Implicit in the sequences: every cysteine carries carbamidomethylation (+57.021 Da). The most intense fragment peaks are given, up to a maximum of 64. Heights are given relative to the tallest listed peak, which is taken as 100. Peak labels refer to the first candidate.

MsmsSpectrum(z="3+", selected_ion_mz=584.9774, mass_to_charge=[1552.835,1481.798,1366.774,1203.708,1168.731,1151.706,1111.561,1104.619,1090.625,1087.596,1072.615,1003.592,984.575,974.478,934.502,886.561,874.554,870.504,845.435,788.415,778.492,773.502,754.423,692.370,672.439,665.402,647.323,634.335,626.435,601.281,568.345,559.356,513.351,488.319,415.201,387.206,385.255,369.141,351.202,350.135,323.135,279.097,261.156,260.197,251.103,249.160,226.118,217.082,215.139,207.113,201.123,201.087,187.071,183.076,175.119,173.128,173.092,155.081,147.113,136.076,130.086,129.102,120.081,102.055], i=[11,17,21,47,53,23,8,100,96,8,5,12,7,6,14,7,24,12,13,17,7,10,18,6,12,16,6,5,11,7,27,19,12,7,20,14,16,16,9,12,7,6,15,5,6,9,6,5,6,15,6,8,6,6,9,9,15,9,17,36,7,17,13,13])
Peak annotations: y1 (175.12) | y3 (385.26) | y4 (513.35) | y5 (626.44) | y6 (773.50) | y7 (874.55) | y8 (1003.59) | y9 (1090.63) | y10 (1203.71) | y11 (1366.77) | y12 (1481.80) | y13 (1552.84) | b2 (201.09) | y9-H2O (1072.62) | b2-H2O (183.08) | b4-H2O (369.14) | a1 (102.06) | a2 (173.09) | internal-ADY (350.14) | Imm-F (120.08) | Imm-Y (136.08)
Peptide call: EAADYISETFIKPIR, probability 0.99
Formula: C80H125N19O25
Monoisotopic mass: 1751.9094 Da
Precursor error: +0.6 ppm
Intensity explained: 41%
Residues whose order the peaks leave open: E1-A2, P13-I14

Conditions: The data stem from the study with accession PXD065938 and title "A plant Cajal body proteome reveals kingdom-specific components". Organism(s): Nicotiana benthamiana. The sample: material: leaf nuclear fractions and isolated Cajal bodies; extract: fluorescence-activated sorted nuclei and particles, crosslink reversed; method: label-free, Orbitrap Exploris 480, top20 HCD; pooled peak list. The enzyme used for digestion was trypsin. Multiply charged fragments may be listed at their singly charged m/z, since the data were charge-deconvoluted.